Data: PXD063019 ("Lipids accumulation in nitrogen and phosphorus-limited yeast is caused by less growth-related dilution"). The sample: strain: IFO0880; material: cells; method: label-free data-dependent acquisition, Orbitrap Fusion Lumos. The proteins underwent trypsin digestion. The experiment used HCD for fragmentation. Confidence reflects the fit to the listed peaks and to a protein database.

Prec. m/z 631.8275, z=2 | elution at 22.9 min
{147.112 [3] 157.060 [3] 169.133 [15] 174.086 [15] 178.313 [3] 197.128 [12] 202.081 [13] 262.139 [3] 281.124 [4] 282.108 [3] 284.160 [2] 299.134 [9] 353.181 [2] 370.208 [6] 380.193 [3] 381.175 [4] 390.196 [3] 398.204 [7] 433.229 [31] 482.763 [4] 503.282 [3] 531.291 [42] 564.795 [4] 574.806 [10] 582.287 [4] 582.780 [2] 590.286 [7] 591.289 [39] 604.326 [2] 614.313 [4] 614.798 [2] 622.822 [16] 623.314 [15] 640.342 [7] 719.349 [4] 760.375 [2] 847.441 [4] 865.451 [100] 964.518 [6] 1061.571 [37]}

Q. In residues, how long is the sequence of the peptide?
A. 11 residues in total.

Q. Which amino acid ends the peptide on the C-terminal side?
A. The residue is lysine (K).

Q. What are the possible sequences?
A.
#1 NSPVPQHLQDK, probability 99%

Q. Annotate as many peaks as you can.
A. 147.112 (y1), 262.139 (y2), 390.196 (y3), 503.282 (y4), 640.342 (y5), 865.451 (y7), 433.229 (y7²⁺), 964.518 (y8), 482.763 (y8²⁺), 1061.571 (y9), 531.291 (y9²⁺), 574.806 (y10²⁺), 202.081 (b2), 299.134 (b3), 398.204 (b4), 623.314 (b6), 760.375 (b7), 847.441 (y7-H2O), 281.124 (b3-H2O), 282.108 (b3-NH3), 380.193 (b4-H2O), 381.175 (b4-NH3), 174.086 (a2), 370.208 (a4), 622.822 (precursor-H2O²⁺), 169.133 (int PV-CO), 197.128 (int PV), 284.160 (int SPV), 719.349 (int PQHLQD)

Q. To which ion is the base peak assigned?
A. The signal at m/z 865.451 corresponds to y7, namely the last 7 residues (PQHLQDK), charge 1+.

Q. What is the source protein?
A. RHTO0S07e07514g1_1 (RHTO0S_07e07514g, A0A061B830, Rhodotorula toruloides), residues 99 to 109 (other genes whose proteins hold it: 3).